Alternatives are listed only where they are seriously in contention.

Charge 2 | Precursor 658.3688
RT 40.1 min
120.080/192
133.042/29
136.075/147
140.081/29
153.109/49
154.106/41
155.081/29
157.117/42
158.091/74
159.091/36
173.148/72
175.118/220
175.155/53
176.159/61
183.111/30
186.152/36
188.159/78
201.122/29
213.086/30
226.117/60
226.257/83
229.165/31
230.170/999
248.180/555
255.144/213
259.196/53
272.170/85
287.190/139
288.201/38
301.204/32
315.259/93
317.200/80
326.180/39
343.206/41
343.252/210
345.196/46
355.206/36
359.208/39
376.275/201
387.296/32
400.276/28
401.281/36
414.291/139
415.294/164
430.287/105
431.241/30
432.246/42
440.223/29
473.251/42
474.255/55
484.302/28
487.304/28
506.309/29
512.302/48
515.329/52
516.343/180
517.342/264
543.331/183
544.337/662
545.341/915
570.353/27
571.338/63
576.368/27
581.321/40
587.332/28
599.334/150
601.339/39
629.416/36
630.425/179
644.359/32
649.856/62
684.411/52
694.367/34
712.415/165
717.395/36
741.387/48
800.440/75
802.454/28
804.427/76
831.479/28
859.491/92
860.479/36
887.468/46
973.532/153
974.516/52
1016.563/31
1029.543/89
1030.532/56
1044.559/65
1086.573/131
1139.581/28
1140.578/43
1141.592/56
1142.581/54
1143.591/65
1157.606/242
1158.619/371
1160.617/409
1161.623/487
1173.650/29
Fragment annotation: 175.118 -> y1 +R | 272.170 -> y2 +P | 343.206 -> y3 +A | 717.395 -> y6 +LFN | 359.208 -> y6^2 | 804.427 -> y7 +S | 1029.543 -> y9 +PQ | 287.190 -> b1 +(tmt)-G | 512.302 -> b3 +PQ | 599.334 -> b4 +S | 712.415 -> b5 +L | 859.491 -> b6 +F | 973.532 -> b7 +N | 1044.559 -> b8 +A | 158.091 -> y1-17 | 255.144 -> y2-17 | 326.180 -> y3-17 | 440.223 -> y4-17 | 581.321 -> b4-18 | 259.196 -> a1 | 484.302 -> a3 | 571.338 -> a4 | 1016.563 -> a8 | 649.856 -> precursor-17^2 | 120.080 -> imm(F) | 230.170 -> tag ion
Possible sequences: {"(tmt)-GPQSLFNAPR": 0.99}
Formula: C56[13C]4H95N16[15N]O16
Calculated mass: 1314.7247 Da
Error: -1.3 ppm
Backbone bonds with an ion: 8 of 9
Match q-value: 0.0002
Observed mass: 1314.723 Da

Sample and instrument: Species sampled: Homo sapiens. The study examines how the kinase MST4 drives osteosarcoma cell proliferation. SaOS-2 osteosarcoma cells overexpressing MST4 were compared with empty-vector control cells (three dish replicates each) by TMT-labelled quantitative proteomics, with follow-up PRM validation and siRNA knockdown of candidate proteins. Conditions of this sample: strain: SaOS-2; material: osteosarcoma cells; tmt mix: MST4 overexpression and empty vector control, three replicates each. For digestion, trypsin was used. Run on Orbitrap Fusion, fragmented with HCD.